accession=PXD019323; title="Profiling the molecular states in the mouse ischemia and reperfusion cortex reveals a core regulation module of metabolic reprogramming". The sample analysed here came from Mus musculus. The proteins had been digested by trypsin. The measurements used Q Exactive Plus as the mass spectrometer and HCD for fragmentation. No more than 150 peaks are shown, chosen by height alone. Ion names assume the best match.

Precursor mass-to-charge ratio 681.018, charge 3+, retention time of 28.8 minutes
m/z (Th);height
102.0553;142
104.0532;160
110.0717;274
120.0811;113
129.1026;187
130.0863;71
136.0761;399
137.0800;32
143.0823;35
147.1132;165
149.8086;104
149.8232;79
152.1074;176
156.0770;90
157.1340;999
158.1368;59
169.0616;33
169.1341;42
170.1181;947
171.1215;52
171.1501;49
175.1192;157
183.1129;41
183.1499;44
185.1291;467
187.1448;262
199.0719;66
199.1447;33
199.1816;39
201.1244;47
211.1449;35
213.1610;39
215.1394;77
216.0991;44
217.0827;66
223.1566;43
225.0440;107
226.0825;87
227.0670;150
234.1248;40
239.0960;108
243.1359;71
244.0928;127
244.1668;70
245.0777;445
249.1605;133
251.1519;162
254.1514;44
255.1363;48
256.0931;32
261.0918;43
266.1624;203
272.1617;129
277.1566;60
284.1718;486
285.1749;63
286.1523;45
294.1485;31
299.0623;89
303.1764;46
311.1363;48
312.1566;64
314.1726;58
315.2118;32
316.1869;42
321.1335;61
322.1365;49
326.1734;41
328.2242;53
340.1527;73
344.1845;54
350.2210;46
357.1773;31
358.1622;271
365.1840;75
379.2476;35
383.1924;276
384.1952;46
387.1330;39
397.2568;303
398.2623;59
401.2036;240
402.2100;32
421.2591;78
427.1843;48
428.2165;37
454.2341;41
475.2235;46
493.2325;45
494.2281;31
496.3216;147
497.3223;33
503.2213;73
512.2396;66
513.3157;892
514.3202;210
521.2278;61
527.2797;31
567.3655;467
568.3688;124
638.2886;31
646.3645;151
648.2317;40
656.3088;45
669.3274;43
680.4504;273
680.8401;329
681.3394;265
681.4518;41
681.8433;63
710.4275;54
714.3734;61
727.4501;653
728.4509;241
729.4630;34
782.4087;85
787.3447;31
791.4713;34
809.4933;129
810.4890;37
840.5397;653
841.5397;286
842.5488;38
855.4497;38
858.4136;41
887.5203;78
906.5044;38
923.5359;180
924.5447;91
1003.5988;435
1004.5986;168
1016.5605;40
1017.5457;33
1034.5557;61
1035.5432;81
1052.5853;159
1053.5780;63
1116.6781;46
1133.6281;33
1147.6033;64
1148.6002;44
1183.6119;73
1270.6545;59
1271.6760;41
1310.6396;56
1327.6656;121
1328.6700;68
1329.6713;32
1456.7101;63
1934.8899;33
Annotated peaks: 102.0553 immonium E, 104.0532 immonium M, 110.0717 immonium H, 129.1026 y1-H2O, 130.0863 y1-NH3, 147.1132 y1, 157.1340 a2, 158.1368 a2 iso1, 185.1291 b2, 266.1624 y2-H2O, 284.1718 y2, 285.1749 y2 iso1, 314.1726 b3, 350.2210 int VLH, 357.1773 int NEI, 379.2476 y3-H2O, 383.1924 int EGK[+86.0368]-H2O, 384.1952 int EGK[+86.0368]-H2O iso1, 397.2568 y3, 398.2623 y3 iso1, 401.2036 int EGK[+86.0368], 402.2100 int EGK[+86.0368] iso1, 421.2591 int AVLH, 428.2165 int NEIA, 496.3216 y4, 497.3223 y4 iso1, 567.3655 y5, 568.3688 y5 iso1, 714.3734 b6, 791.4713 y7-H2O, 809.4933 y7, 858.4136 b8, 906.5044 y8-NH3, 923.5359 y8, 924.5447 y8 iso1, 1034.5557 y9-H2O, 1035.5432 y9-NH3, 1052.5853 y9, 1183.6119 y10, 1270.6545 y11, 1310.6396 y12-NH3, 1327.6656 y12, 1328.6700 y12 iso1, 1329.6713 y12 iso2, 1456.7101 y13
Rank 1: ALEGK[+86.0368]EGSMENEIAVLHK (0.90)
PTMs: hydroxyisobutyrylation on K5
Elemental formula: C87H145N23O31S
Bonds covered: 14 of 17
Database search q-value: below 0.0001
Source protein: Calcium/calmodulin-dependent protein kinase type 1 (Camk1, Q91YS8)
Protein's organism: Mus musculus
Measured neutral mass: 2040.032 Da
Order not shown by the fragments: A1-L2, G4-K5, E12-I13